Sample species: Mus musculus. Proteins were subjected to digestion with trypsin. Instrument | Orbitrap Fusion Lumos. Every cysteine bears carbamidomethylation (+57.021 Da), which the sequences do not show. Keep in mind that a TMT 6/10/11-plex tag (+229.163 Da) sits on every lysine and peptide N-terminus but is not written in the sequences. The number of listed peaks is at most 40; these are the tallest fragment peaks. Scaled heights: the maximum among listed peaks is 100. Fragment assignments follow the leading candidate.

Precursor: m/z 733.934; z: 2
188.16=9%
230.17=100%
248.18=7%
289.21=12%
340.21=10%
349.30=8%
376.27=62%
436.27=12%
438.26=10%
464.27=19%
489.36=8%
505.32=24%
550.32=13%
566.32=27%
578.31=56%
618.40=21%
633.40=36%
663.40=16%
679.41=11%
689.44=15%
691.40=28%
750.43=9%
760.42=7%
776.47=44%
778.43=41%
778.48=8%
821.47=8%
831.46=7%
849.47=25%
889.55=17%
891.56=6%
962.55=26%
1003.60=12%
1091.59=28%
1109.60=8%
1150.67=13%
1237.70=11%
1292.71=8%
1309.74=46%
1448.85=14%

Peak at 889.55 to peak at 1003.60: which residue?
That is a gap of 114.05, so it matches asparagine (N) (residue mass 114.04).

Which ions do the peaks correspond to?
  376.27 y1 +K
  505.32 y2 +E
  618.40 y3 +L
  689.44 y4 +A
  776.47 y5 +S
  889.55 y6 +L
  1003.60 y7 +N
  1150.67 y8 +F
  464.27 b2 +SF
  578.31 b3 +N
  691.40 b4 +L
  778.43 b5 +S
  849.47 b6 +A
  962.55 b7 +L
  1091.59 b8 +E
  760.42 b5-H2O
  831.46 b6-H2O
  289.21 a1
  436.27 a2
  550.32 a3
  663.40 a4
  750.43 a5
  821.47 a6
  230.17 intact tag

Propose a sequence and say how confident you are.
1. SFNLSALEK | 99%

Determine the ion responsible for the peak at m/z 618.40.
Identity of m/z 618.40: y3 - the last 3 residues (LEK), charge 1+.